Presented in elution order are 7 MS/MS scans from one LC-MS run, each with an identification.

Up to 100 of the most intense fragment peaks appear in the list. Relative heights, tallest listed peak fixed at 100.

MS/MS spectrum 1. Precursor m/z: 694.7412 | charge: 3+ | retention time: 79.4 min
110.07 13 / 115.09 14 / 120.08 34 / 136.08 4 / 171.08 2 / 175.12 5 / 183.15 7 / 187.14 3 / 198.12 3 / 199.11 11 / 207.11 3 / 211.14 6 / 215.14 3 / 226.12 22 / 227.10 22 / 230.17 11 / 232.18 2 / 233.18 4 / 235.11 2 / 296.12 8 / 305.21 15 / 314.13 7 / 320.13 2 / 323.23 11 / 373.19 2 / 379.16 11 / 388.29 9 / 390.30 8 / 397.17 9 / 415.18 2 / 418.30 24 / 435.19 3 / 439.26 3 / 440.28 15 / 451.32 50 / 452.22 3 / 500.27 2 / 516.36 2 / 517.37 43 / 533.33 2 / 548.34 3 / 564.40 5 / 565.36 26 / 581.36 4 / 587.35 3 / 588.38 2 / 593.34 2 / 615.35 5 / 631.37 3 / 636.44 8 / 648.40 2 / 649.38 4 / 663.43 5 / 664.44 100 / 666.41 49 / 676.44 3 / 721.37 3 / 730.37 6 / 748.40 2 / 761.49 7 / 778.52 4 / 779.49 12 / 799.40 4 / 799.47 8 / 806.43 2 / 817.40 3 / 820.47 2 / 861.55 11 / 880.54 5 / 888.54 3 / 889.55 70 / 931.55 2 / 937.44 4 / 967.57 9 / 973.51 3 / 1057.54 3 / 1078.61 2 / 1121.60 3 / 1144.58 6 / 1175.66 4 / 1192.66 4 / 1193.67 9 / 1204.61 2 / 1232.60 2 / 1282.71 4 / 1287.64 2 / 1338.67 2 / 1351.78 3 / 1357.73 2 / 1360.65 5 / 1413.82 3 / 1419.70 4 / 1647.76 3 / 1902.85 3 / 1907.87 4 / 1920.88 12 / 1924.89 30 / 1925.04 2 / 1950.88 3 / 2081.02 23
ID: (tmtpro)-IVFPQPESTLTNK(tmtpro)
Confidence: 0.99
Ions assigned: 451.32 -> y1; 565.36 -> y2; 666.41 -> y3; 779.49 -> y4; 880.54 -> y5; 967.57 -> y6; 1193.67 -> y8; 418.30 -> b1; 517.37 -> b2; 664.44 -> b3; 761.49 -> b4; 889.55 -> b5; 548.34 -> y2-NH3; 648.40 -> y3-H2O; 649.38 -> y3-NH3; 1078.61 -> y7-H2O; 1175.66 -> y8-H2O; 390.30 -> a1; 636.44 -> a3; 861.55 -> a5; 187.14 -> TL-CO internal; 198.12 -> PQ-CO internal; 199.11 -> PE-CO internal; 215.14 -> TL internal; 226.12 -> PQ internal; 227.10 -> PE internal; 296.12 -> PES-H2O internal; 314.13 -> PES internal; 373.19 -> FPQ internal; 415.18 -> PEST internal; 452.22 -> PQPE internal; 120.08 -> immonium F; 305.21 -> intact tag

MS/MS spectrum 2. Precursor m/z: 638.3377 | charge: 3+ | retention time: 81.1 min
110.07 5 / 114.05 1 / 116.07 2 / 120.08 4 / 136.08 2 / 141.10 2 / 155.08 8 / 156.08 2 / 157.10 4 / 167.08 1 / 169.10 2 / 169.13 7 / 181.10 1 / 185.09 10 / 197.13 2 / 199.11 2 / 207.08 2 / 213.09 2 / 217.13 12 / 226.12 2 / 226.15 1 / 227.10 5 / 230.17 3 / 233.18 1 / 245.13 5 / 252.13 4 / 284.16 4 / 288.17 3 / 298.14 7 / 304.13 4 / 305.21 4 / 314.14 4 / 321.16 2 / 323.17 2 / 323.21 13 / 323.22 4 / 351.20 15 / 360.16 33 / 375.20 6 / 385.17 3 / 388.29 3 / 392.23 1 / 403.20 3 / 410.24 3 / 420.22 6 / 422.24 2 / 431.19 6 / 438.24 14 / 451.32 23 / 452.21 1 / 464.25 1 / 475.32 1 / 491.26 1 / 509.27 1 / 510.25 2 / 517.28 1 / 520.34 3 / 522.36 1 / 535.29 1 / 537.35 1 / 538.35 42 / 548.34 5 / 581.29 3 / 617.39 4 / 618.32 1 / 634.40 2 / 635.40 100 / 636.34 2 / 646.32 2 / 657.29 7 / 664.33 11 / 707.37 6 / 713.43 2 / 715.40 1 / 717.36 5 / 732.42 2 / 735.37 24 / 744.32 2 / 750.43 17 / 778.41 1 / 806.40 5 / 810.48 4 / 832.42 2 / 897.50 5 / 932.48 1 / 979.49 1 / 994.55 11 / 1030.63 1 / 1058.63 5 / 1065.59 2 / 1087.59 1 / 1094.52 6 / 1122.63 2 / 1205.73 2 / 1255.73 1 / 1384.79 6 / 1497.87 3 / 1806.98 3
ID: (ac)-AAPGPVSPEAPFDPSK(tmtpro)
Confidence: 0.95
Ions assigned: 451.32 -> y1; 538.35 -> y2; 635.40 -> y3; 750.43 -> y4; 897.50 -> y5; 994.55 -> y6; 1065.59 -> y7; 114.05 -> b1; 185.09 -> b2; 535.29 -> b6; 520.34 -> y2-H2O; 617.39 -> y3-H2O; 732.42 -> y4-H2O; 167.08 -> b2-H2O; 321.16 -> b4-H2O; 517.28 -> b6-H2O; 157.10 -> a2; 141.10 -> AP-CO internal; 155.08 -> PG internal; 169.10 -> AP internal; 169.13 -> PV-CO internal; 197.13 -> PV internal; 199.11 -> PE-CO internal; 213.09 -> DP internal; 217.13 -> PF-CO internal; 226.12 -> APG internal; 227.10 -> PE internal; 245.13 -> PF internal; 252.13 -> PGP internal; 284.16 -> PVS internal; 298.14 -> PEA internal; 314.14 -> SPE internal; 351.20 -> PGPV internal; 360.16 -> PFD internal; 385.17 -> SPEA internal; 431.19 -> APFD internal; 438.24 -> PGPVS internal; 510.25 -> PVSPE internal; 581.29 -> PVSPEA internal; 657.29 -> PEAPFD internal; 120.08 -> immonium F; 305.21 -> intact tag

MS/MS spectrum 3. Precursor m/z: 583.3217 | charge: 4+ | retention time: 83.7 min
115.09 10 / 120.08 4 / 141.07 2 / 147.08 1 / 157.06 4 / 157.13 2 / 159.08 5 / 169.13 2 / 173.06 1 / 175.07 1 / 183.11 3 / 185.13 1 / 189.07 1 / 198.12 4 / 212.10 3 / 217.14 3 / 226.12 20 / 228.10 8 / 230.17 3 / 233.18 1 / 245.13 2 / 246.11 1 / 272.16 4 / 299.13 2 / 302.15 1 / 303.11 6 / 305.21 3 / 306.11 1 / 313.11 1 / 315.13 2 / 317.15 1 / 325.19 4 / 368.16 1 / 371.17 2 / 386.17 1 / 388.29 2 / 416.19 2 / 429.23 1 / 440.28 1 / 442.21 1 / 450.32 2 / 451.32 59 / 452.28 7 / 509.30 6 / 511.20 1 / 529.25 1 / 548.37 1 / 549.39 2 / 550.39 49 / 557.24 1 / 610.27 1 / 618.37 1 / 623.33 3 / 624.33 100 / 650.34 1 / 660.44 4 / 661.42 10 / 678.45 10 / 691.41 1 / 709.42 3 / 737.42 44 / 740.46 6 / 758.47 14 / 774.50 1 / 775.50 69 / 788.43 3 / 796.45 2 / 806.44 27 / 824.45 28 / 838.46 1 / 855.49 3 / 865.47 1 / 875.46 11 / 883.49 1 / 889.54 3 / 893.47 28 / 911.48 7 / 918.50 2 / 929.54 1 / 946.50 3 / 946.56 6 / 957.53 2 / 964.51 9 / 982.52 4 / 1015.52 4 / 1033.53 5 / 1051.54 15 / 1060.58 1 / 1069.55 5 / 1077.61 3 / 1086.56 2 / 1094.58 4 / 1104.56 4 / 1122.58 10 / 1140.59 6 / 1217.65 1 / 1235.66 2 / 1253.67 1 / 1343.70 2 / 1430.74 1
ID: (tmtpro)-FGDLSSASAIMGNPQVK(tmtpro)
Confidence: 0.99
Ions assigned: 451.32 -> y1; 550.39 -> y2; 678.45 -> y3; 775.50 -> y4; 889.54 -> y5; 946.56 -> y6; 1077.61 -> y7; 452.28 -> b1; 509.30 -> b2; 624.33 -> b3; 737.42 -> b4; 824.45 -> b5; 911.48 -> b6; 982.52 -> b7; 1069.55 -> b8; 1140.59 -> b9; 1253.67 -> b10; 660.44 -> y3-H2O; 661.42 -> y3-NH3; 758.47 -> y4-NH3; 929.54 -> y6-NH3; 1060.58 -> y7-NH3; 788.43 -> y13-H2O^2+; 806.44 -> b5-H2O; 893.47 -> b6-H2O; 964.51 -> b7-H2O; 1051.54 -> b8-H2O; 1122.58 -> b9-H2O; 1235.66 -> b10-H2O; 709.42 -> a4; 796.45 -> a5; 883.49 -> a6; 141.07 -> SA-H2O internal; 147.08 -> SS-CO internal; 157.06 -> SS-H2O internal; 157.13 -> AI-CO internal; 159.08 -> SA internal; 173.06 -> GD internal; 175.07 -> SS internal; 185.13 -> AI internal; 189.07 -> MG internal; 198.12 -> PQ-CO internal; 212.10 -> NP internal; 217.14 -> IM-CO internal; 226.12 -> PQ internal; 228.10 -> SSA-H2O internal; 245.13 -> IM internal; 246.11 -> SSA internal; 272.16 -> SAI internal; 302.15 -> IMG internal; 303.11 -> MGN internal; 317.15 -> SASA internal; 325.19 -> PQV internal; 416.19 -> IMGN internal; 120.08 -> immonium F; 305.21 -> intact tag

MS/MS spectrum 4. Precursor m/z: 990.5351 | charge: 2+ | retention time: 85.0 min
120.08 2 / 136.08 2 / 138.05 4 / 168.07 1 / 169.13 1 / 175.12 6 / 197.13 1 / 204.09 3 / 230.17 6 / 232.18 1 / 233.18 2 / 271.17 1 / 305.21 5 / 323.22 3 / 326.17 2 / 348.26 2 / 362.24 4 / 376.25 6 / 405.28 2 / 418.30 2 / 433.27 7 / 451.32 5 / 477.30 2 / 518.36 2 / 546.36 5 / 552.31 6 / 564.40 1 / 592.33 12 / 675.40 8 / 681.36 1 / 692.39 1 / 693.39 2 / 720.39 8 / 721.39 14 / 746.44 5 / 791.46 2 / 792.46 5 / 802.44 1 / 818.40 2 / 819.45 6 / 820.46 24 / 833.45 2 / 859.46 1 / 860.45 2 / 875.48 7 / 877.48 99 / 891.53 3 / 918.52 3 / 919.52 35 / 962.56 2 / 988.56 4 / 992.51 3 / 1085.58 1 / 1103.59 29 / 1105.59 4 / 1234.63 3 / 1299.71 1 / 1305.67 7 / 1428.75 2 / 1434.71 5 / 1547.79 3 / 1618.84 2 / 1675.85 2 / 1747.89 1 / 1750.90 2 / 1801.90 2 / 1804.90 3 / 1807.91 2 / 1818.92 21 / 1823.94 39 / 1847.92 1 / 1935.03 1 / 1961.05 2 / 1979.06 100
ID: (tmtpro)-GAIEAELDPVEYTLR
Confidence: 0.99
Ions assigned: 175.12 -> y1; 552.31 -> y4; 681.36 -> y5; 877.48 -> y7; 992.51 -> y8; 1105.59 -> y9; 1234.63 -> y10; 1305.67 -> y11; 1434.71 -> y12; 1547.79 -> y13; 1618.84 -> y14; 362.24 -> b1; 433.27 -> b2; 546.36 -> b3; 675.40 -> b4; 746.44 -> b5; 875.48 -> b6; 988.56 -> b7; 1103.59 -> b8; 1299.71 -> b10; 1428.75 -> b11; 271.17 -> y2-NH3; 859.46 -> y7-H2O; 860.45 -> y7-NH3; 1085.58 -> b8-H2O; 405.28 -> a2; 518.36 -> a3; 326.17 -> LDP internal; 136.08 -> immonium Y; 305.21 -> intact tag

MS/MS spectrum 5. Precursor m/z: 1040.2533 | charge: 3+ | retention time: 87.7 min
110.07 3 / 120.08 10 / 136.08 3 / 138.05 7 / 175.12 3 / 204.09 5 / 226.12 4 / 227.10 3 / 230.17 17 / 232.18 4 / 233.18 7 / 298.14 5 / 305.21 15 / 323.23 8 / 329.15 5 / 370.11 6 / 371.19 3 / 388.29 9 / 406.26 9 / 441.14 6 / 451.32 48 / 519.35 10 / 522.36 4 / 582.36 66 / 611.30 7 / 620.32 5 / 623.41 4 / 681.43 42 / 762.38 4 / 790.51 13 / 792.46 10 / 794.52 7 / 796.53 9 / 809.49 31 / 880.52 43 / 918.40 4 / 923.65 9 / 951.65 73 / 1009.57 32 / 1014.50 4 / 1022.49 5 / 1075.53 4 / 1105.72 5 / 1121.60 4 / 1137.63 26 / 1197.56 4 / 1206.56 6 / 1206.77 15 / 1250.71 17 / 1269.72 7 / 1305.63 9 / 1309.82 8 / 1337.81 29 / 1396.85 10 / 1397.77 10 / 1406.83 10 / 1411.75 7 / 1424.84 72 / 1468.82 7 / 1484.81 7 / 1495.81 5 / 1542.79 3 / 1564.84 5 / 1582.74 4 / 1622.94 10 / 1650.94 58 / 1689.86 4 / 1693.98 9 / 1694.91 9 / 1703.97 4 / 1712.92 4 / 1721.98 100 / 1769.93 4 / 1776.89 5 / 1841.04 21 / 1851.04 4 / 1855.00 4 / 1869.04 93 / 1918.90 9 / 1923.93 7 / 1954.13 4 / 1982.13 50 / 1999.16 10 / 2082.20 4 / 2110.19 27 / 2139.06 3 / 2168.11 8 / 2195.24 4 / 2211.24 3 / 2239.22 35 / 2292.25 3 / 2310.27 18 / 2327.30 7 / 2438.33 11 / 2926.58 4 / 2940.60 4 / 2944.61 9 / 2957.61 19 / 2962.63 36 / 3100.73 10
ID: (tmtpro)-TLK(tmtpro)PGTMSPEAFLQEAQVMK(tmtpro)
Confidence: 0.99
Ions assigned: 451.32 -> y1; 582.36 -> y2; 681.43 -> y3; 809.49 -> y4; 880.52 -> y5; 1009.57 -> y6; 1137.63 -> y7; 1250.71 -> y8; 1397.77 -> y9; 1468.82 -> y10; 1694.91 -> y12; 2168.11 -> y17; 406.26 -> b1; 519.35 -> b2; 951.65 -> b3; 1105.72 -> b5; 1206.77 -> b6; 1337.81 -> b7; 1424.84 -> b8; 1650.94 -> b10; 1721.98 -> b11; 1869.04 -> b12; 1982.13 -> b13; 2110.19 -> b14; 2239.22 -> b15; 2310.27 -> b16; 2438.33 -> b17; 792.46 -> y4-NH3; 1406.83 -> b8-H2O; 1703.97 -> b11-H2O; 1851.04 -> b12-H2O; 2292.25 -> b16-H2O; 923.65 -> a3; 1309.82 -> a7; 1396.85 -> a8; 1622.94 -> a10; 1693.98 -> a11; 1841.04 -> a12; 1954.13 -> a13; 2082.20 -> a14; 2211.24 -> a15; 227.10 -> PE internal; 298.14 -> PEA internal; 329.15 -> QEA internal; 371.19 -> LQE internal; 120.08 -> immonium F; 305.21 -> intact tag

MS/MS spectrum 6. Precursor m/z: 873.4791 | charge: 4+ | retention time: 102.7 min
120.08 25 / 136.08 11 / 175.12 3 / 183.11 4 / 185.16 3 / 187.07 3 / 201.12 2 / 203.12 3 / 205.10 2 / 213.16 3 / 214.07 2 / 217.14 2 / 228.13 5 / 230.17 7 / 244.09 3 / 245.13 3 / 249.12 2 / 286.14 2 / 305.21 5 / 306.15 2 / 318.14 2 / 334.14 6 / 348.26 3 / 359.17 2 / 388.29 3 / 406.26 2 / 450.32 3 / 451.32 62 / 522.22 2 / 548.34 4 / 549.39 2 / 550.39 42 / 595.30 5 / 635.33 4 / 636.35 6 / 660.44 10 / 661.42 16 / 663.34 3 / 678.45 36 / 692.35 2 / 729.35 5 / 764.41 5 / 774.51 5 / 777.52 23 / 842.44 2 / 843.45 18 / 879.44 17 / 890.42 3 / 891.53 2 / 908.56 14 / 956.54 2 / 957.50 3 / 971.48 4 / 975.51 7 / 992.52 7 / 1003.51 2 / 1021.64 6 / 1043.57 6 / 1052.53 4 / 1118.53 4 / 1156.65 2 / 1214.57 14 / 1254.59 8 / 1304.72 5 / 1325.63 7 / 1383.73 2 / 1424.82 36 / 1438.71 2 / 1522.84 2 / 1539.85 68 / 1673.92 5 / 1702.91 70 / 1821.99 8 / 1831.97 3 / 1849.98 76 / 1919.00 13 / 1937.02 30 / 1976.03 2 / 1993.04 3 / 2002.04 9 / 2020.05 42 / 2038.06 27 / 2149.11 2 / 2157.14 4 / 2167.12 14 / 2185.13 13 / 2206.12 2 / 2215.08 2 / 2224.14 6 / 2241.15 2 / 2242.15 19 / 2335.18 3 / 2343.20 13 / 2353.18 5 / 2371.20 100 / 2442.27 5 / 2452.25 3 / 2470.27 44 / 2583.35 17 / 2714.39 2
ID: (tmtpro)-TTEQDLK(tmtpro)DYFSTFGEVLMVQVK(tmtpro)
Confidence: 0.99
Ions assigned: 451.32 -> y1; 550.39 -> y2; 678.45 -> y3; 777.52 -> y4; 908.56 -> y5; 1021.64 -> y6; 406.26 -> b1; 636.35 -> b3; 764.41 -> b4; 879.44 -> b5; 992.52 -> b6; 1424.82 -> b7; 1539.85 -> b8; 1702.91 -> b9; 1849.98 -> b10; 1937.02 -> b11; 2038.06 -> b12; 2185.13 -> b13; 2242.15 -> b14; 2371.20 -> b15; 2470.27 -> b16; 2583.35 -> b17; 2714.39 -> b18; 660.44 -> y3-H2O; 661.42 -> y3-NH3; 891.53 -> y5-NH3; 1522.84 -> b8-NH3; 843.45 -> b9-NH3^2+; 1831.97 -> b10-H2O; 1919.00 -> b11-H2O; 2020.05 -> b12-H2O; 2167.12 -> b13-H2O; 2224.14 -> b14-H2O; 2353.18 -> b15-H2O; 2452.25 -> b16-H2O; 1821.99 -> a10; 2157.14 -> a13; 2343.20 -> a15; 2442.27 -> a16; 185.16 -> VL-CO internal; 187.07 -> GE internal; 205.10 -> FG internal; 213.16 -> VL internal; 217.14 -> LM-CO internal; 228.13 -> VQ internal; 244.09 -> QD internal; 245.13 -> LM internal; 249.12 -> TF internal; 286.14 -> GEV internal; 306.15 -> TFG internal; 334.14 -> FGE internal; 359.17 -> MVQ internal; 548.34 -> K(tmtpro)D internal; 120.08 -> immonium F; 136.08 -> immonium Y; 305.21 -> intact tag
Another precursor seems to contribute: (tmtpro)-GM(ox)YGIENEVFLSLPC(cam)ILNAR, 3+, precursor 872.79. Ions: 175.12 -> y1; 729.35 -> b4; 842.44 -> b5; 956.54 -> y8; 971.48 -> b6; 1043.57 -> y9; 1156.65 -> y10; 1214.57 -> b8

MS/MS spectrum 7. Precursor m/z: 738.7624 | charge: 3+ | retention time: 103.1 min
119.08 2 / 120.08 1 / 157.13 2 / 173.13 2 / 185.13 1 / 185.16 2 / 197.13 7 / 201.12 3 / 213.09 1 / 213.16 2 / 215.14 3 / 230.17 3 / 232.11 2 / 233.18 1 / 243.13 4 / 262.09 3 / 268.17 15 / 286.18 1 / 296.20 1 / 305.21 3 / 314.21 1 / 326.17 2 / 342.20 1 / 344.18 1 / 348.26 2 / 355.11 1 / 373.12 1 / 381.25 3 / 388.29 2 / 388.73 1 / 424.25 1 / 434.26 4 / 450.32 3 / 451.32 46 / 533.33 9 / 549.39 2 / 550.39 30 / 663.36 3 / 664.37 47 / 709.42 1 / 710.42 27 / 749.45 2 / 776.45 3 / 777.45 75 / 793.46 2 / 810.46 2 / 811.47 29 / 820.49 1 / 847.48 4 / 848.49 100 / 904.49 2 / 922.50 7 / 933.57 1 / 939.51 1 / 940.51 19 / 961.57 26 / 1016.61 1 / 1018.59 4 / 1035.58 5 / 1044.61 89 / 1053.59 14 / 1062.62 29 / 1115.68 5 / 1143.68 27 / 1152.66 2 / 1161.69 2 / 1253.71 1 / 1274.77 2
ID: (tmtpro)-EVMLALTVLETC(cam)VK(tmtpro)
Confidence: 0.99
Ions assigned: 451.32 -> y1; 550.39 -> y2; 710.42 -> y3; 811.47 -> y4; 940.51 -> y5; 1053.59 -> y6; 1152.66 -> y7; 1253.71 -> y8; 434.26 -> b1; 533.33 -> b2; 664.37 -> b3; 777.45 -> b4; 848.49 -> b5; 961.57 -> b6; 1062.62 -> b7; 1161.69 -> b8; 1274.77 -> b9; 793.46 -> y4-H2O; 922.50 -> y5-H2O; 1035.58 -> y6-H2O; 1044.61 -> b7-H2O; 1143.68 -> b8-H2O; 749.45 -> a4; 820.49 -> a5; 933.57 -> a6; 157.13 -> LA-CO internal; 173.13 -> TV-CO internal; 185.13 -> LA internal; 185.16 -> VL-CO internal; 197.13 -> LT-H2O internal; 201.12 -> TV internal; 213.16 -> VL internal; 215.14 -> LT internal; 243.13 -> LE internal; 262.09 -> TC(cam) internal; 268.17 -> ALT-H2O internal; 286.18 -> ALT internal; 296.20 -> LTV-H2O internal; 314.21 -> LTV internal; 326.17 -> LET-H2O internal; 342.20 -> VLE internal; 344.18 -> LET internal; 305.21 -> intact tag

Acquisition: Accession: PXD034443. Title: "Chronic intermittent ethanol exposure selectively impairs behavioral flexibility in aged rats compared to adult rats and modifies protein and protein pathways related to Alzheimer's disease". The sample was taken from Rattus norvegicus. Recorded for this sample: material: hippocampus; time: young adult (8 weeks old at start); tmt mix: ethanol gavage and water gavage rats; fraction: 13. Protein cleavage by trypsin. These spectra were measured on Q Exactive HF.